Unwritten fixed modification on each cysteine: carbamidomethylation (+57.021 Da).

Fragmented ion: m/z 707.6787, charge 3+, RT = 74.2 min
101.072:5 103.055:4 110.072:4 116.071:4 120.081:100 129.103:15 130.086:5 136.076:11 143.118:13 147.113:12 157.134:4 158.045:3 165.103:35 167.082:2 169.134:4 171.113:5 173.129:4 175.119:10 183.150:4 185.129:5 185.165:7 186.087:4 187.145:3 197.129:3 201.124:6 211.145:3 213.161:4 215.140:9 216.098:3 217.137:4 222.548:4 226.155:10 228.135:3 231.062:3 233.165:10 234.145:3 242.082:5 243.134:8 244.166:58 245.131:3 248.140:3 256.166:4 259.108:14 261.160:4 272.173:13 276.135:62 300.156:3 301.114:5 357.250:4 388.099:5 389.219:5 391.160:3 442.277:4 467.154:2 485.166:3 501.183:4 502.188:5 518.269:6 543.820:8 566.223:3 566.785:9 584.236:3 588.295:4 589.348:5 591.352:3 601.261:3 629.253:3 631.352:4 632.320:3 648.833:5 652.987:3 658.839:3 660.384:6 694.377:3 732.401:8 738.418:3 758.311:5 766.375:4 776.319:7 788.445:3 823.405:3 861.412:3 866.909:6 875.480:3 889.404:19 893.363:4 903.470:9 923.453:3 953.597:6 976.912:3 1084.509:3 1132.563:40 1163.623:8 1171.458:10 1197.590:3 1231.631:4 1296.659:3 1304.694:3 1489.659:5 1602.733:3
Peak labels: {"y1 +K": 147.113, "y2 +P": 244.166, "y3 +I": 357.250, "y5 +SF": 591.352, "y6 +F": 738.418, "y7 +H": 875.480, "y9 +PC": 1132.563, "y9^2+": 566.785, "y10 +V": 1231.631, "y13^2+ +N(deam)GQ": 766.375, "y15^2+ +SN": 866.909, "y16^2+ +I": 923.453, "b2 +FQ": 276.135, "b3 +I": 389.219, "y1-H2O": 129.103, "y1-NH3": 130.086, "y2-H2O": 226.155, "b2-NH3": 259.108, "a2": 248.140, "int(VP-CO)": 169.134, "int(IS-CO)": 173.129, "int(IP-CO)": 183.150, "int(GQ)": 186.087, "int(VP)": 197.129, "int(IS)": 201.124, "int(IP)": 211.145, "int(QV)": 228.135, "int(FI-CO)": 233.165, "int(FI)": 261.160, "int(N(deam)GQ)": 301.114, "int(PCHFS)": 629.253, "int(PCHFSF)": 776.319, "immonium Q": 101.072, "immonium H": 110.072, "immonium F": 120.081}
Proposed sequence: FQISNN(deam)GQVPCHFSFIPK
Match confidence: 0.90
Could also be: FQISNNGQ(deam)VPCHFSFIPK, probability 0.10
Too few site-determining ions to place the modification firmly.
Calculated monoisotopic mass: 2120.0149 Da
Precursor mass error: -0.3 ppm
Intensity explained: 55%
Backbone bonds with an ion: 11 of 17
Protein match: Inositol polyphosphate 5-phosphatase OCRL (OCRL, Q01968)
Precursor neutral mass: 2120.014 Da
Residues the ladder does not order: F1-Q2, S4-N5, N6-Q8, P10-C11, S14-F15

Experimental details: The sample originates from Homo sapiens. The sample: material: bladder tissue; method: LC-MS/MS, Q Exactive HF. Cleaved with trypsin. Fragmentation mode: HCD.